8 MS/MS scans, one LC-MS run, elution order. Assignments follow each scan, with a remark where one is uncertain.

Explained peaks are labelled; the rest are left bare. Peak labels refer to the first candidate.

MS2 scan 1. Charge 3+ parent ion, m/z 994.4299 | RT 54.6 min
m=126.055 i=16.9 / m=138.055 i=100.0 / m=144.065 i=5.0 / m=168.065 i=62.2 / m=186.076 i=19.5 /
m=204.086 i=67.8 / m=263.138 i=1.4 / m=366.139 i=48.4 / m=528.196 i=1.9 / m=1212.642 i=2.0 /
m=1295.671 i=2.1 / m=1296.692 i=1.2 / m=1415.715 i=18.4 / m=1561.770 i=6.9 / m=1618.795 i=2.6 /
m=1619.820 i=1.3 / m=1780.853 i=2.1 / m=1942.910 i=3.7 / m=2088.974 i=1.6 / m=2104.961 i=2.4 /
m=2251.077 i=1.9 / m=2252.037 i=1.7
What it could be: unidentified

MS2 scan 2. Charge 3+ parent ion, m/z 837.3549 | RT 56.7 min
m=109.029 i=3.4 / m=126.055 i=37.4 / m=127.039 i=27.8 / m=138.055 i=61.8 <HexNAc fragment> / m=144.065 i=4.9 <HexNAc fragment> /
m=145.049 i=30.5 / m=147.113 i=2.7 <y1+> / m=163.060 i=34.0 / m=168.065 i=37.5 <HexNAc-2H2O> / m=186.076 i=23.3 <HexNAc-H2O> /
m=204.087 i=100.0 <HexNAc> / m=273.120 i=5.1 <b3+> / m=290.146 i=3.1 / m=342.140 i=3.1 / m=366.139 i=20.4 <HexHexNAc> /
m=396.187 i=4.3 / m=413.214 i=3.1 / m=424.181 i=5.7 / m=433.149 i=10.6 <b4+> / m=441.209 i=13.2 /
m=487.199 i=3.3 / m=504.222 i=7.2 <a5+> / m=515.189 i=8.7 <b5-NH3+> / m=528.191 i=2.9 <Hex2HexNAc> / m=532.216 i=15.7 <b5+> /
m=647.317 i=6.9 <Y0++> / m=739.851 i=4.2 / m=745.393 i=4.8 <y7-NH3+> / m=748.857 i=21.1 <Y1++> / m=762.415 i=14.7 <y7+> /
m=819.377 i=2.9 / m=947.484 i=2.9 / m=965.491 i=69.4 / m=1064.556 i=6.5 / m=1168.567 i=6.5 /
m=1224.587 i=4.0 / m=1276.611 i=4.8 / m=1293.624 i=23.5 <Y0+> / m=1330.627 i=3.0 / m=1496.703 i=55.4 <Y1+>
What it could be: {"TGNC(+57.02)VPFN(+1216.42)GTVK": "fairly high"}
Species: Mus musculus

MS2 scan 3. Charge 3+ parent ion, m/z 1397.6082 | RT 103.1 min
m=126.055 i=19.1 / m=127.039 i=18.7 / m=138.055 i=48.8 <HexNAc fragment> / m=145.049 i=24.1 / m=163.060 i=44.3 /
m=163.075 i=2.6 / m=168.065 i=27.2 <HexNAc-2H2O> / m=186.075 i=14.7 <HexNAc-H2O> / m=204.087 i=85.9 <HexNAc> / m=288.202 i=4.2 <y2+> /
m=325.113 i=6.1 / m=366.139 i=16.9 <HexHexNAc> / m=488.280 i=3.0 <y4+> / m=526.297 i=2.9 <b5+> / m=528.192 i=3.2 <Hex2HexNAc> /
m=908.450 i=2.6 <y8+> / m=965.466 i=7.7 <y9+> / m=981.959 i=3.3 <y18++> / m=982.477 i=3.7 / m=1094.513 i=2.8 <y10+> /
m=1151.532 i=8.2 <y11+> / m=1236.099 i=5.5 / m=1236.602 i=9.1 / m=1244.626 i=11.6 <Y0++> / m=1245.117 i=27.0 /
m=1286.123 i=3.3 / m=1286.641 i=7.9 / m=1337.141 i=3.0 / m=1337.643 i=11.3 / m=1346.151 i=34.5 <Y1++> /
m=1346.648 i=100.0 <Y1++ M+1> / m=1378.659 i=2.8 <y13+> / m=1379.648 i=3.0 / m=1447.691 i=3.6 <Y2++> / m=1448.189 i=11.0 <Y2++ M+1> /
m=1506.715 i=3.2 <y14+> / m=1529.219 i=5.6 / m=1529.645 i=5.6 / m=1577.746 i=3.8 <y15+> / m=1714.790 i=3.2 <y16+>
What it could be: {"NALN(+1702.58)LTFHAQNLGEGGAYEAELR": "fairly high"}
Species: Mus musculus

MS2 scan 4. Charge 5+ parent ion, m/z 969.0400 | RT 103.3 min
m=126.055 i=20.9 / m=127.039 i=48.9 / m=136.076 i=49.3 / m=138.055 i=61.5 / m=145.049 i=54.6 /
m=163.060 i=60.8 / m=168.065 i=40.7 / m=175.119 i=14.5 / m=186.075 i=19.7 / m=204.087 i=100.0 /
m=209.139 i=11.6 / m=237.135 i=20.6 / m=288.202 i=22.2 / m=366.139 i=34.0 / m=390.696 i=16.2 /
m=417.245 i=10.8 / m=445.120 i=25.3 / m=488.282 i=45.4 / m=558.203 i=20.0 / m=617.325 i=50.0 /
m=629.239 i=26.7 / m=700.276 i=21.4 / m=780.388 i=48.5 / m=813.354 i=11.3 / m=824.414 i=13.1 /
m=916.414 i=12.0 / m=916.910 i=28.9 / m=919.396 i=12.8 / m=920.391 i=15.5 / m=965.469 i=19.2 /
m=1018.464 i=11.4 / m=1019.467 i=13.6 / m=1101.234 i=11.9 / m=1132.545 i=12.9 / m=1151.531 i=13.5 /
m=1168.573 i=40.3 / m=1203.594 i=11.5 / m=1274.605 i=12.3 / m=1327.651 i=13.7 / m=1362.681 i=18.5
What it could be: not identified

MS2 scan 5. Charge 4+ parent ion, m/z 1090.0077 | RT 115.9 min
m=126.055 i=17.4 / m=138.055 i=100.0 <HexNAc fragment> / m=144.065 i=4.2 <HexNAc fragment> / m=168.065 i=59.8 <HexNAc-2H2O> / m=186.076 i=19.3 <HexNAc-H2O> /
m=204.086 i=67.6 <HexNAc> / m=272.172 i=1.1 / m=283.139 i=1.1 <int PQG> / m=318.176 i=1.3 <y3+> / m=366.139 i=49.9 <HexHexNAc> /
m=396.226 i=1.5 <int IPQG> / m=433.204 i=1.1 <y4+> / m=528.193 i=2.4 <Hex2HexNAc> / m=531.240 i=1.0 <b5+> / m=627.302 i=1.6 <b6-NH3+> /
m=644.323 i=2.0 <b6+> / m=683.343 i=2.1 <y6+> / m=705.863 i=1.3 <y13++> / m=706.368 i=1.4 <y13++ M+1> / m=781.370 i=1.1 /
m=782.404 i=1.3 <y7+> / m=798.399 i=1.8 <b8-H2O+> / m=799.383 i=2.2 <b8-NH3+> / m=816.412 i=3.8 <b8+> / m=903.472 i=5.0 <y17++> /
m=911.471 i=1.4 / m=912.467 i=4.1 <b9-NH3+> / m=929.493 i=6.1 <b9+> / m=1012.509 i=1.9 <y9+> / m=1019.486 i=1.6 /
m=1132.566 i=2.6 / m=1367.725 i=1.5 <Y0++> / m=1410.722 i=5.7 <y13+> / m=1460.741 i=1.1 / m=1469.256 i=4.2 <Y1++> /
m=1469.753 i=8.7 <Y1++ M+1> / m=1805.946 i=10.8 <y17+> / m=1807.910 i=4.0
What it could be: {"ISDTN(+1622.58)ITAIPQGLPTSLTEVHLDGNK": "fairly high"}
Species: Mus musculus

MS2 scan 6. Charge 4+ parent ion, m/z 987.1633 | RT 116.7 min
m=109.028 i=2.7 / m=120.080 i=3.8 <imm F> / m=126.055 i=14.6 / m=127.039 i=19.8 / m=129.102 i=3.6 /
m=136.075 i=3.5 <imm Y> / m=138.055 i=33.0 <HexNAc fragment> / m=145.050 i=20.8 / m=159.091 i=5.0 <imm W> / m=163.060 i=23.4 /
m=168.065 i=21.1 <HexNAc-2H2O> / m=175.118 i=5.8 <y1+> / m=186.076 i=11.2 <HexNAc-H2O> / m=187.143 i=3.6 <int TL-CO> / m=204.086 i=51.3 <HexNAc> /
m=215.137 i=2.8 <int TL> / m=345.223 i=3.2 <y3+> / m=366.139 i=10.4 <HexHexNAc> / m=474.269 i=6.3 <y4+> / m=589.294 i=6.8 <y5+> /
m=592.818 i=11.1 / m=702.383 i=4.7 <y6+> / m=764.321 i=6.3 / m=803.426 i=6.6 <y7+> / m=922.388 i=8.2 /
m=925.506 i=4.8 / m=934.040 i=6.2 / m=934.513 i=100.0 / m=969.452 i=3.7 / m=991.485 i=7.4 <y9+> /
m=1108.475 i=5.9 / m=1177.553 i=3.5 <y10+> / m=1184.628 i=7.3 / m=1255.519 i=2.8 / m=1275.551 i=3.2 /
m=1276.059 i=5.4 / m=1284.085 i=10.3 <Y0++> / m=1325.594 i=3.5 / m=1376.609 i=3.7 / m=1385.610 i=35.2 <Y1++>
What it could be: {"GNYGWQAGN(+1378.48)HSAFWGMTLDEGIR": "fairly high"}
Species: Mus musculus

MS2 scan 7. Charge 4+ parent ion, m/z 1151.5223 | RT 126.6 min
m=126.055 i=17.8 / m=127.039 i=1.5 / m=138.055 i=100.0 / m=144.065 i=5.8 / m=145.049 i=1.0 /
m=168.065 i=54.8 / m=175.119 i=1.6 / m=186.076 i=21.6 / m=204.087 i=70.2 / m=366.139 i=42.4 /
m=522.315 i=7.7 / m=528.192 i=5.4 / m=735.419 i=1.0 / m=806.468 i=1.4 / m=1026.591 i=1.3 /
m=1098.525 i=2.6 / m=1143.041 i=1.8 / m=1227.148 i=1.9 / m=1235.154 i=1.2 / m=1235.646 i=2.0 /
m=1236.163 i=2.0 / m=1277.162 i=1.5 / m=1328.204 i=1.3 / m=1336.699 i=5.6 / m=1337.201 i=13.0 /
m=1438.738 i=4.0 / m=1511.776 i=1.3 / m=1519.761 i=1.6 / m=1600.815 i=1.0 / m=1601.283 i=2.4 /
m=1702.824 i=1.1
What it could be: no reliable match

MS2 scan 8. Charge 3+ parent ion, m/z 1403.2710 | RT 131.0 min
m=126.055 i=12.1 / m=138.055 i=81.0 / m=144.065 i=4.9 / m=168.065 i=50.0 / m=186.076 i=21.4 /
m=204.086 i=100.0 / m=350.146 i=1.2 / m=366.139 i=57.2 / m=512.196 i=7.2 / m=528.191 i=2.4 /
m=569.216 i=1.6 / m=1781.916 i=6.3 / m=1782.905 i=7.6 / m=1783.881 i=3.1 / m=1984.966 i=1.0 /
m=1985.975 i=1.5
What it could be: unknown

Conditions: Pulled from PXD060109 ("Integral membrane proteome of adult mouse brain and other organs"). The sample under study is from Mus musculus. Sample conditions: genotype: wild type; material: bladder; extract: integral membrane fraction (carbonate-extracted); time: adult. Enzyme used for proteolysis: trypsin.